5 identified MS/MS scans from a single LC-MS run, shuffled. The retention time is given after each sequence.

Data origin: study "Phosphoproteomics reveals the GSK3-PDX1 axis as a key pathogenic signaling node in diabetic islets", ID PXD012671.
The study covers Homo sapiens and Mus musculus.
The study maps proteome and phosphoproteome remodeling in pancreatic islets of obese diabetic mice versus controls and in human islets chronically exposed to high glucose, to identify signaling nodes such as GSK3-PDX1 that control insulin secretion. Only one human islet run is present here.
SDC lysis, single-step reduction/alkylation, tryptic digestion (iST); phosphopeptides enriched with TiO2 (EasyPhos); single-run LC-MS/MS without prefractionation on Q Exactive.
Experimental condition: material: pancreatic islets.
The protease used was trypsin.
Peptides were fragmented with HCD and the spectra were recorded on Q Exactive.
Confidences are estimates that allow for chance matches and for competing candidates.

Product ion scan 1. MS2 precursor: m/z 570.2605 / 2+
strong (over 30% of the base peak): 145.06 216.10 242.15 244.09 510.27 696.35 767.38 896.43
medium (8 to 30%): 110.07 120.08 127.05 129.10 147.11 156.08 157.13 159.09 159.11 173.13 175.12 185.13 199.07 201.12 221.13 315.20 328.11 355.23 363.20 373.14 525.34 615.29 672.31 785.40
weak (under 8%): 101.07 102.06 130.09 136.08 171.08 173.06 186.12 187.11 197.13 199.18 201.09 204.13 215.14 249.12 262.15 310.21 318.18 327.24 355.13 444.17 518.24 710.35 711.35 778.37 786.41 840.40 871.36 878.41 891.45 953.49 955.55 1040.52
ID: (+57.02)-DAEAWFTSR - 0.85; or another sequence or form - 0.15
Annotated peaks:
imm. E 102.06
imm. F 120.08
a1 145.06
imm. W 159.09
b1 173.06
y1 175.12
int. AE 201.09
a2 216.10
int. FT-CO 221.13
b2 244.09
int. FT 249.12
y2 262.15
b3-H2O 355.13
y3 363.20
b3 373.14
b4 444.17
y4 510.27
y5 696.35
y6 767.38
y7-H2O 878.41
y7 896.43
Retention time: 69.4 min

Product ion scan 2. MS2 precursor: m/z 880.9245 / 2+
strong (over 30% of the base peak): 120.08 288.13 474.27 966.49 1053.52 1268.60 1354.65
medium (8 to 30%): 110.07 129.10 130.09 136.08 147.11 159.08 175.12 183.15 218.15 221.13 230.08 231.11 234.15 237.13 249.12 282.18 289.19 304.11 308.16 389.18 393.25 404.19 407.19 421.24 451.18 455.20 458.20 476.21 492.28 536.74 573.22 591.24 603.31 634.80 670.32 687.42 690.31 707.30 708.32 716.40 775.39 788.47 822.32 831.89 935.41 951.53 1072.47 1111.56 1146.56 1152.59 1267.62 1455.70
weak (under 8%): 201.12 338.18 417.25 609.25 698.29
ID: GTFTSDVSSYLEGQAAK - 0.99
Annotated peaks:
imm. F 120.08
y1-H2O 129.10
y1-NH3 130.09
imm. Y 136.08
y1 147.11
b2 159.08
y2-NH3 201.12
y2 218.15
int. TF-CO 221.13
int. TF-H2O 231.11
int. TF 249.12
b3-H2O 288.13
y3 289.19
int. TSD 304.11
b4-H2O 389.18
b4 407.19
y4 417.25
y5 474.27
b5-H2O 476.21
b6-H2O 591.24
y6 603.31
b6 609.25
b7-H2O 690.31
b7 708.32
y7 716.40
y9 966.49
y10 1053.52
y11 1152.59
y12 1267.62
y13 1354.65
y14 1455.70
Retention time: 83.5 min

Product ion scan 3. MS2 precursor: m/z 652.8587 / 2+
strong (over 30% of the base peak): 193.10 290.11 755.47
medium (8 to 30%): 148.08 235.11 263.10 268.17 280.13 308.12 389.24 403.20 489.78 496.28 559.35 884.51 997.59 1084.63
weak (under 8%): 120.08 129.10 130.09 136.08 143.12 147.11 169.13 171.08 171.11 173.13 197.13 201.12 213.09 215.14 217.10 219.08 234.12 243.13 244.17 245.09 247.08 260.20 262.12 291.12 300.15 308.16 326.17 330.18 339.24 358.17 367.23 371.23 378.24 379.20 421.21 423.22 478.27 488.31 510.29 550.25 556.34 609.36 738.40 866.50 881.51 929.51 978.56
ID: (+57.02)-YSLEPVAVELK - 0.85; or another sequence or form - 0.15
Annotated peaks:
y1-H2O 129.10
y1-NH3 130.09
imm. Y 136.08
int. VA-CO 143.12
y1 147.11
int. PV-CO 169.13
int. VA 171.11
int. SL-CO 173.13
a1 193.10
int. PV 197.13
int. SL 201.12
int. LE-CO 215.14
int. LE 243.13
y2 260.20
int. PVA 268.17
a2 280.13
b2-H2O 290.11
int. AVE 300.15
b2 308.12
int. EPV-H2O 308.16
int. EPV 326.17
int. PVAV 367.23
y3-H2O 371.23
y7^2+ 378.24
y3 389.24
b3-H2O 403.20
b3 421.21
y4 488.31
int. PVAVE 496.28
b4 550.25
y5 559.35
int. PVAVEL 609.36
y7 755.47
y8-H2O 866.50
y8 884.51
y9 997.59
y10 1084.63
Retention time: 86.1 min

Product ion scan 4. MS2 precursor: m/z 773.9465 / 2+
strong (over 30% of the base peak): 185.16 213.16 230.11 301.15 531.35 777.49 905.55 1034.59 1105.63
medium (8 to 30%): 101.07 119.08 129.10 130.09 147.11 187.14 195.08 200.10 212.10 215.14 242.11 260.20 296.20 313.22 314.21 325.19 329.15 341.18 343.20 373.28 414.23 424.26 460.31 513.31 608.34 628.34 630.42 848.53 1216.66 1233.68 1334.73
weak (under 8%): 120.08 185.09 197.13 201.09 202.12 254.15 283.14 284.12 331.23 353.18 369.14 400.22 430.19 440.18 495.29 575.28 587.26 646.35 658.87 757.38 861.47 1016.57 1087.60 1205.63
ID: VLTQAEGAFVASLIK - 0.99
Annotated peaks:
imm. Q 101.07
imm. F 120.08
y1-H2O 129.10
y1-NH3 130.09
y1 147.11
a2 185.16
int. LT-CO 187.14
int. LT-H2O 197.13
int. QA 200.10
int. AE 201.09
int. TQ-CO 202.12
int. TQ-H2O 212.10
b2 213.16
int. LT 215.14
int. TQ 230.11
y2 260.20
int. TQA-H2O 283.14
b3-H2O 296.20
int. TQA 301.15
b3 314.21
int. LTQ-H2O 325.19
int. QAE 329.15
int. LTQ 343.20
y3 373.28
int. LTQA 414.23
b4-H2O 424.26
int. TQAE 430.19
y4 460.31
b5-H2O 495.29
b5 513.31
y5 531.35
y12-H2O^2+ 608.34
y6 630.42
y13-H2O^2+ 658.87
y7 777.49
y8 848.53
y9 905.55
y10-H2O 1016.57
y10 1034.59
y11 1105.63
y12-NH3 1216.66
y12 1233.68
y13 1334.73
Retention time: 102.0 min

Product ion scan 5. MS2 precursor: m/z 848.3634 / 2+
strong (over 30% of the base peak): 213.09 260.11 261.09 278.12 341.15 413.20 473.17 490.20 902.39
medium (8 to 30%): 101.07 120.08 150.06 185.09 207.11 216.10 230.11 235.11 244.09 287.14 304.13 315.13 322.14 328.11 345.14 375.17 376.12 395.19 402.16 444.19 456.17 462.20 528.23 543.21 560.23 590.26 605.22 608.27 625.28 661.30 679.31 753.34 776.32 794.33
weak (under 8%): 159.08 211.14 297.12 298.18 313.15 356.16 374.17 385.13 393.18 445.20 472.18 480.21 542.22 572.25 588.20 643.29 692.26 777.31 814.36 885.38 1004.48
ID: SFSASQADPLSDPDQM - 0.99
Annotated peaks:
imm. Q 101.07
imm. F 120.08
y1 150.06
int. SA 159.08
int. DP-CO 185.09
a2 207.11
int. PL 211.14
int. DP 213.09
int. SQ 216.10
b2 235.11
int. DQ 244.09
y2-H2O 260.11
y2-NH3 261.09
y2 278.12
int. ASQ 287.14
int. PLS 298.18
b3-H2O 304.13
int. QAD 315.13
b3 322.14
int. DPD 328.11
int. PDQ 341.15
int. SASQ 374.17
b4-H2O 375.17
y3-NH3 376.12
b4 393.18
int. SQAD 402.16
int. DPLS 413.20
int. DPDQ 456.17
b5-H2O 462.20
y4-H2O 472.18
y4-NH3 473.17
b5 480.21
y4 490.20
y5-NH3 588.20
b6-H2O 590.26
y5 605.22
b6 608.27
int. PLSDPD 625.28
b7-H2O 661.30
b7 679.31
y6 692.26
b8-H2O 776.32
b8 794.33
y8 902.39
Retention time: 75.8 min